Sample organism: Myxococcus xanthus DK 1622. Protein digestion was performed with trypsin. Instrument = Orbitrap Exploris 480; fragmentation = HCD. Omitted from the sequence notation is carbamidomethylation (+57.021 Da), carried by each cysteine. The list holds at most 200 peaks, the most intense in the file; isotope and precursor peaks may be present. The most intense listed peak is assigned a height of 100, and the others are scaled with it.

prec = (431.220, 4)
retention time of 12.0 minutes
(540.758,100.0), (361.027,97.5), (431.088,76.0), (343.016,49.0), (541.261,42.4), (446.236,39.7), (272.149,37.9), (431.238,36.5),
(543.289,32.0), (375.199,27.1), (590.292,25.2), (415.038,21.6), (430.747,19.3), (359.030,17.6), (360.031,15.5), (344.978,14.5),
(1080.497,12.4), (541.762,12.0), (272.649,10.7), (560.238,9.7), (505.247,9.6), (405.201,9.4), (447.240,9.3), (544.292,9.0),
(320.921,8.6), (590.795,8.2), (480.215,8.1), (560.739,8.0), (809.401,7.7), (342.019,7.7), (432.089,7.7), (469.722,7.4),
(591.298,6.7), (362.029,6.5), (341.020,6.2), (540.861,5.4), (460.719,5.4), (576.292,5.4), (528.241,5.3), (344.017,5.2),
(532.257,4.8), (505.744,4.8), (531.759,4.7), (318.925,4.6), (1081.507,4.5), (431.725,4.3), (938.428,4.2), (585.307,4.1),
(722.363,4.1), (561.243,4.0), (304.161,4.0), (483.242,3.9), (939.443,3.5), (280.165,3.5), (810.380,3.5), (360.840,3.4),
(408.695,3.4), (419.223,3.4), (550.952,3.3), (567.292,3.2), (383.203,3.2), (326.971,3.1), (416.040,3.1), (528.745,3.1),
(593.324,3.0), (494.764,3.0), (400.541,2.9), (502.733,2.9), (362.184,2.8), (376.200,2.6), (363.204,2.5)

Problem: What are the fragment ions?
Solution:
540.758,b10^2
541.261,b10^2 iso1
446.236,y4
272.149,y5^2
543.289,y5
375.199,y3
590.292,b11^2
1080.497,b10
541.762,b10^2 iso2
272.649,y5^2 iso1
447.240,y4 iso1
544.292,y5 iso1
590.795,b11^2 iso1
591.298,b11^2 iso2
532.257,b10-H2O^2 iso1
531.759,b10-H2O^2
1081.507,b10 iso1
304.161,y2
483.242,b9^2
360.840,b10^3
550.952,y15^3
383.203,b7^2
376.200,y3 iso1

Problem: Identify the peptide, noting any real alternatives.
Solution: AAESHLRAEDVPAAER (prob. 0.99)

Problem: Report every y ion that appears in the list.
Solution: y2, y3, y4, y5 and y15.

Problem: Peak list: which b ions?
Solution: b7, b9, b10 and b11.

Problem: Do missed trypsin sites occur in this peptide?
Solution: Missed sites: 1, after R7.